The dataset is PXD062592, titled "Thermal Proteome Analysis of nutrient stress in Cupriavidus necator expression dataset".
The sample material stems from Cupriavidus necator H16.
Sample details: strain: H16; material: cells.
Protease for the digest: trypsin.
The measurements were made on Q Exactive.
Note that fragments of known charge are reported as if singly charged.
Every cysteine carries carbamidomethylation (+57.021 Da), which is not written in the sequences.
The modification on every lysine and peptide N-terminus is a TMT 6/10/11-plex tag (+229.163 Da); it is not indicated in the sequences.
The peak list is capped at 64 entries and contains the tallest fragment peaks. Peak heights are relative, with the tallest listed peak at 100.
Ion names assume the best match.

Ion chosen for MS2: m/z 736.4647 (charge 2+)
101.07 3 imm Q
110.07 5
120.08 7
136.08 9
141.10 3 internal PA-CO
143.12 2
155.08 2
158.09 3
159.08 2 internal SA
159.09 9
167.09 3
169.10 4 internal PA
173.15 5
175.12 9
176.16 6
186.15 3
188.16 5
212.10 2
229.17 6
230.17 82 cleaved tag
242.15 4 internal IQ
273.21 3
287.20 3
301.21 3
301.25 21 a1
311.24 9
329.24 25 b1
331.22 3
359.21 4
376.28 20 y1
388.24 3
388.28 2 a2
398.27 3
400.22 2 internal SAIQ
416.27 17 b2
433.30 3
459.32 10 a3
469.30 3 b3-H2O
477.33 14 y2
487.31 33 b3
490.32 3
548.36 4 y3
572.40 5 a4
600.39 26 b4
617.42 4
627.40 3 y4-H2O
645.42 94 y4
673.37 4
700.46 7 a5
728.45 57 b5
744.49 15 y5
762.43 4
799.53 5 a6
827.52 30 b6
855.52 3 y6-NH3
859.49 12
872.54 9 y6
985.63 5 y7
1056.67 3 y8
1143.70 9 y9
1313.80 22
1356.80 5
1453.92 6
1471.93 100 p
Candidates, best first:
1) VSAIQVPATK | confident, 99%
Monoisotopic mass: 1470.9176 Da; Intensity explained: 79%; Cleavages seen: 9 of 9; From protein: DNA-binding protein (PHG287, Q7WX55); Residues: 101-110; Neutral mass: 1470.915 Da; Order not shown by the fragments: none